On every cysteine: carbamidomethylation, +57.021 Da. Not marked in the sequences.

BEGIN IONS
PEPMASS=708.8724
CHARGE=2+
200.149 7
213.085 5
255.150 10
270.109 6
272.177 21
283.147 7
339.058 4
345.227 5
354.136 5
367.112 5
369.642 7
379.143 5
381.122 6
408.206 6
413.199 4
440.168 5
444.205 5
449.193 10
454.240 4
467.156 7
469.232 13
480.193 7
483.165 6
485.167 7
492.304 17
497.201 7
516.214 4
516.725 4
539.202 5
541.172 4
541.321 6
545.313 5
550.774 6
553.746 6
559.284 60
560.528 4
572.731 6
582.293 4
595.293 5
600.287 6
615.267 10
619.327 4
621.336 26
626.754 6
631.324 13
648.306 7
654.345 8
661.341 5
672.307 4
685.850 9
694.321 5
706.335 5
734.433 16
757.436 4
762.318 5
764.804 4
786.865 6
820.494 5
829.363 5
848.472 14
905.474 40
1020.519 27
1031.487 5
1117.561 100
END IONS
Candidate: WLPDGNIEFLGR
Certainty: near certain
Chemical formula: C66H97N17O18 | Observed mass: 1415.730 Da | Residues the ladder does not order: W1-L2, E8-F9, L10-R12
Fragment ions: {"1117.561": "y10", "559.284": "y10++", "905.474": "y8", "1020.519": "y9", "621.336": "y5", "272.177": "a2", "734.433": "y6", "848.472": "y7", "550.774": "y10-NH3++", "270.109": "internal-PDG", "345.227": "y3"}

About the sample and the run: Proteins were proteolysed with trypsin.